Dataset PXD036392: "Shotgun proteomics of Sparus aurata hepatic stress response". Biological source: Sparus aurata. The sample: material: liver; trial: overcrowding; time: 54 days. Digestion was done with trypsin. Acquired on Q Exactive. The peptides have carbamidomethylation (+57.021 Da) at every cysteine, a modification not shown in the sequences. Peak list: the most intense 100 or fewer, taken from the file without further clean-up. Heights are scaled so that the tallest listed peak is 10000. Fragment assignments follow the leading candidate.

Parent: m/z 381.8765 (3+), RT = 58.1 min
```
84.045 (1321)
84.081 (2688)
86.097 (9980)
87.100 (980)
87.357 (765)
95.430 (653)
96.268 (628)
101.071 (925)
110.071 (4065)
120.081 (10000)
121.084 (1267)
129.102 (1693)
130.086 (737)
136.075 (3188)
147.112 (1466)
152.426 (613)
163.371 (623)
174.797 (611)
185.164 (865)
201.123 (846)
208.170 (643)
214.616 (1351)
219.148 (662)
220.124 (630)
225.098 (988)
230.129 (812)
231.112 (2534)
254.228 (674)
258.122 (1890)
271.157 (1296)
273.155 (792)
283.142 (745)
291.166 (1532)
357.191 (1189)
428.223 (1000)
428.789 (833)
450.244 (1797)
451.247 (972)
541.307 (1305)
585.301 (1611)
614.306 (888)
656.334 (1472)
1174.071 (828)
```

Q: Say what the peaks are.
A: 84.045 -> immonium Q-17 | 84.081 -> immonium K-17 | 86.097 -> immonium L/I | 87.100 -> immonium L/I M+1 | 101.071 -> a1 | 110.071 -> immonium H | 120.081 -> immonium F | 121.084 -> immonium F M+1 | 129.102 -> y1-18 | 130.086 -> y1-17 | 147.112 -> y1 | 214.616 -> y4^2 | 225.098 -> HS internal | 258.122 -> b2-18 | 271.157 -> y5^2 | 273.155 -> y3-18 | 291.166 -> y3 | 357.191 -> b3-18 | 428.223 -> y4 | 541.307 -> y5 | 585.301 -> b5-18 | 656.334 -> y6

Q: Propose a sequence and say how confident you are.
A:
1. QFVLDLHSGK	0.99